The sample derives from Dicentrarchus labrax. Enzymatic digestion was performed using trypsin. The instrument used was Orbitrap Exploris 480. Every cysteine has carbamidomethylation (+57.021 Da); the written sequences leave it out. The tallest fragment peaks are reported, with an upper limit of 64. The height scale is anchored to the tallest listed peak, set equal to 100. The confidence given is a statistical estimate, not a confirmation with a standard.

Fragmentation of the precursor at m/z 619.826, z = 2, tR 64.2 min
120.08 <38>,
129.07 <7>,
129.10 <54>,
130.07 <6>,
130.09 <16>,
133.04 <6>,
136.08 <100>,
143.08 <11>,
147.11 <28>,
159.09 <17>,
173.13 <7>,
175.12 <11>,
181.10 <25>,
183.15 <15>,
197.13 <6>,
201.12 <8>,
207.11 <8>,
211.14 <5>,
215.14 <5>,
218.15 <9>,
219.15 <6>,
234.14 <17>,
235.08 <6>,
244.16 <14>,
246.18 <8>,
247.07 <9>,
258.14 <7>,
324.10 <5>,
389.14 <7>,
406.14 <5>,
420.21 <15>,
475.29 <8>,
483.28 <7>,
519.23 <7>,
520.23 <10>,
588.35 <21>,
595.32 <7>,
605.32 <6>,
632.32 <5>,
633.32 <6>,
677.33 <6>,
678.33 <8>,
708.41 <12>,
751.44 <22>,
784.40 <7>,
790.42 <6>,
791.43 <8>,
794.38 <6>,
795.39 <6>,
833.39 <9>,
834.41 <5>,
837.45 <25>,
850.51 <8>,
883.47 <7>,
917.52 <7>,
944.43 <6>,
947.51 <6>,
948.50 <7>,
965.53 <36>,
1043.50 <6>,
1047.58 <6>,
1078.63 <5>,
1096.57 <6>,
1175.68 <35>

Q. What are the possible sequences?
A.
1) AAMDVYLTQVK (0.99)

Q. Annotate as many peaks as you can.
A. y1-H2O = 129.10 | y1-NH3 = 130.09 | immonium Y = 136.08 | b2 = 143.08 | y1 = 147.11 | y2 = 246.18 | y4 = 475.29 | y8++ = 483.28 | y6 = 751.44 | y7 = 850.51 | y8-H2O = 947.51 | y8-NH3 = 948.50 | y8 = 965.53 | y9 = 1096.57

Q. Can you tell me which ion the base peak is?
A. The signal at m/z 136.08 corresponds to immonium Y, namely the immonium ion of tyrosine.